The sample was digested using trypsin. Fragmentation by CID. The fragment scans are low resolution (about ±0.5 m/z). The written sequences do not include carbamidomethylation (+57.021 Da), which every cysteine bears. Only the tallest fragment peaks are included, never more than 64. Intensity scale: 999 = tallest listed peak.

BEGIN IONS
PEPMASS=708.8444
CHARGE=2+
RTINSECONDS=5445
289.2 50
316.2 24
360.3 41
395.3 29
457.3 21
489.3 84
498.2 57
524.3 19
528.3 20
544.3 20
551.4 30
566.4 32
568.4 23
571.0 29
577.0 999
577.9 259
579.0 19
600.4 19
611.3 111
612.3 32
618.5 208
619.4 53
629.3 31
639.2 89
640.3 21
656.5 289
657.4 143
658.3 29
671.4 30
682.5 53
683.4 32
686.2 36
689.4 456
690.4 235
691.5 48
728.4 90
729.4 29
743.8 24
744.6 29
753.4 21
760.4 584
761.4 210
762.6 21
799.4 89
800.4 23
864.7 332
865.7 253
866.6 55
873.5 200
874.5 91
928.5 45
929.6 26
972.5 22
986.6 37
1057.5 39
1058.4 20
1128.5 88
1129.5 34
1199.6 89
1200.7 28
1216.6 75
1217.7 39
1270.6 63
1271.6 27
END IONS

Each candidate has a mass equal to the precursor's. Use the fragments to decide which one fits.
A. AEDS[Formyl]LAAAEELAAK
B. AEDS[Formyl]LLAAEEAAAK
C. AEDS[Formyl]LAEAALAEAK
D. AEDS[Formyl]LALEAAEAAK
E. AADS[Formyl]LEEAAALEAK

B, namely AEDS[Formyl]LLAAEEAAAK.

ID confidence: very likely, 85%
Peak identities:
- 289.2: y3
- 360.3: y4
- 489.3: y5
- 618.5: y6
- 689.4: y7
- 760.4: y8
- 873.5: y9
- 986.6: y10
- 551.4: y11++
- 1216.6: y12
- 316.2: b3
- 544.3: b5
- 657.4: b6
- 728.4: b7
- 799.4: b8
- 928.5: b9
- 1057.5: b10
- 1128.5: b11
- 1199.6: b12
- 1270.6: b13
- 600.4: y6-H2O
- 671.4: y7-H2O
- 639.2: b6-H2O
- 629.3: a6
- 619.4: y6 isotope
- 658.3: b6 isotope
- 690.4: y7 isotope
- 729.4: b7 isotope
- 761.4: y8 isotope
- 800.4: b8 isotope
- 874.5: y9 isotope
- 929.6: b9 isotope
- 1058.4: b10 isotope
- 1129.5: b11 isotope
- 1200.7: b12 isotope
- 1217.7: y12 isotope
- 1271.6: b13 isotope